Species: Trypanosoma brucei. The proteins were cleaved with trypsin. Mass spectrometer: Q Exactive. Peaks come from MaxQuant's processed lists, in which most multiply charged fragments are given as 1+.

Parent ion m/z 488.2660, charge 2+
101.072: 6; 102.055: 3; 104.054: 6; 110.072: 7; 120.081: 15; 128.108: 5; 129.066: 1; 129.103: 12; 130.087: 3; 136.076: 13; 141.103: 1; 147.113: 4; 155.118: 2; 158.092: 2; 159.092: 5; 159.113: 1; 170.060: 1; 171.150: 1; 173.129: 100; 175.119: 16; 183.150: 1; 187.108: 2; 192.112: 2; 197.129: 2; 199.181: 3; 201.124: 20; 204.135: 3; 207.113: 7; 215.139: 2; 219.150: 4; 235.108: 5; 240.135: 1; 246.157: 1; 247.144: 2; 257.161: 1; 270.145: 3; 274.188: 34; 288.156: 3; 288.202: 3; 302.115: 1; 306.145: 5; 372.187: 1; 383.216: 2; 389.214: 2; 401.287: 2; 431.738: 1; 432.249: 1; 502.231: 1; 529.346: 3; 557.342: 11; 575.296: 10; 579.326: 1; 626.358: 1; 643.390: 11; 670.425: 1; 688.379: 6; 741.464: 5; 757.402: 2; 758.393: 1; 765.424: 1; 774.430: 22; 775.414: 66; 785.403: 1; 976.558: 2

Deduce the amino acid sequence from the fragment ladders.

Converting the precursor at m/z 488.2660 (2+) to neutral mass gives 974.517 Da.

Reading from the C-terminal end, the y series starts at water plus a proton (19.018):
y1 175.119: +156.101 = R
y2 274.188: +99.069 = V
y3 389.214: +115.026 = D
y4 575.296: +186.082 = W
y5 688.379: +113.083 = L/I
y6 775.414: +87.035 = S
Remainder from the last y ion to MH+: 200.11 = a gap consistent with L/I + S, or T + V

With a proton (1.007) as the starting point, the b ladder from the N-terminus reads:
b2 201.124: +200.117 = a gap consistent with L/I + S, or T + V
b3 288.156: +87.032 = S

So far the sequence reads <gap 200.117>SLWDVR, with masses in place of the unread parts. Any L could be I.

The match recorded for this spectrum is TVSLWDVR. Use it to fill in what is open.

200.117: TV, 200.116 by calculation
Calculated mass 974.519 Da; observed 974.517 Da.

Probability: 99%
Explained peaks: 173.129 a2; 775.414 y6; 274.188 y2; 201.124 b2; 175.119 y1; 575.296 y4; 688.379 y5; 159.092 immonium W; 270.145 b3-H2O; 288.156 b3; 757.402 y6-H2O; 158.092 y1-NH3; 389.214 y3; 187.108 VS internal; 502.231 SLWD internal; 372.187 y3-NH3; 257.161 y2-NH3; 302.115 WD internal; 159.113 VS-CO internal